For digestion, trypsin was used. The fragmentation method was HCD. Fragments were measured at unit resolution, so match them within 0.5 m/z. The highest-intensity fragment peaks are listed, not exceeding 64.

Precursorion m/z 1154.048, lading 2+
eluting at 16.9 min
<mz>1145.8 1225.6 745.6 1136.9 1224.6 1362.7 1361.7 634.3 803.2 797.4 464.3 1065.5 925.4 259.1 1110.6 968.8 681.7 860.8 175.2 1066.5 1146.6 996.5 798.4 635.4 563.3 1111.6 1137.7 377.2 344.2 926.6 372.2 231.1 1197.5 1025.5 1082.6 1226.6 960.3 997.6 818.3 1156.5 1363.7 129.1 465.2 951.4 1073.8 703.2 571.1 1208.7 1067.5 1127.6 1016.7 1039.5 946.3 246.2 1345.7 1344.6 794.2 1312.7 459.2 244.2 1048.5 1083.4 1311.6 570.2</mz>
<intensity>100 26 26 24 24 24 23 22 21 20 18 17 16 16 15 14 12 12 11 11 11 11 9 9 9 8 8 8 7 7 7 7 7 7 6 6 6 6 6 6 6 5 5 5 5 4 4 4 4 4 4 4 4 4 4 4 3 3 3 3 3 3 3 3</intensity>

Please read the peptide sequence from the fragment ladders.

The precursor, m/z 1154.048 with charge state 2+, has neutral mass 2306.081 Da.

y-ion series, C-terminus onward, starting at 19.018 (water plus a proton):
y1 175.2: +156.2 = R
y2 246.2: +71.0 = A
y3 377.2: +131.0 = M
y4 464.3: +87.1 = S
y5 563.3: +99.0 = V
y6 634.3: +71.0 = A
y7 797.4: +163.1 = Y
y8 925.4: +128.0 = K/Q
y9 996.5: +71.1 = A
y10 1110.6: +114.1 = N
y11 1224.6: +114.0 = N
y12 1361.7: +137.1 = H
From the last y ion up to MH+: 945.4 = a gap that this step does not resolve

b series from the N-terminal end, starting value H+ (1.007):
b(n) 259.1: +258.1 = possibly E + E
b(n) 372.2: +113.1 = L/I
b(n) 459.2: +87.0 = S
b(n) 703.2: +244.0 = a gap (could be D + E, or F + P, or L/I + M, or M(+15.99) + P, in either order)
b(n) 818.3: +115.1 = D
b(n) 946.3: +128.0 = K/Q
b(n) 1083.4: +137.1 = H
b(n) 1197.5: +114.1 = N
b(n) 1311.6: +114.1 = N

What the steps support is [gap 258.1]LS[gap 244.0]D(K/Q)HNNA(K/Q)YAVSMAR; they leave the rest open. L = Leu or Ile.

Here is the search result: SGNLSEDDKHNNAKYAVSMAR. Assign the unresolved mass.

SGN weighs 258.096, for the gap of 258.1.
ED weighs 244.070, for the gap of 244.0.
Total: 2306.071 Da calculated, 2306.081 Da from the precursor.

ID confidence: 0.99
Fragment ions:
175.2  y1
231.1  a3
246.2  y2
259.1  b3
344.2  a4
372.2  b4
377.2  y3
459.2  b5
464.3  y4
465.2  y4 iso1
563.3  y5
570.2  b6-H2O
571.1  b6-NH3
634.3  y6
635.4  y6 iso1
681.7  y12^2
703.2  b7
745.6  y13^2
797.4  y7
798.4  y7 iso1
803.2  y14^2
818.3  b8
925.4  y8
926.6  y8 iso1
946.3  b9
968.8  y17^2
996.5  y9
997.6  y9 iso1
1065.5  b10-H2O
1066.5  b10-H2O iso1
1083.4  b10
1110.6  y10
1111.6  y10 iso1
1197.5  b11
1224.6  y11
1311.6  b12
1344.6  y12-NH3
1345.7  y12-NH3 iso1
1361.7  y12
1362.7  y12 iso1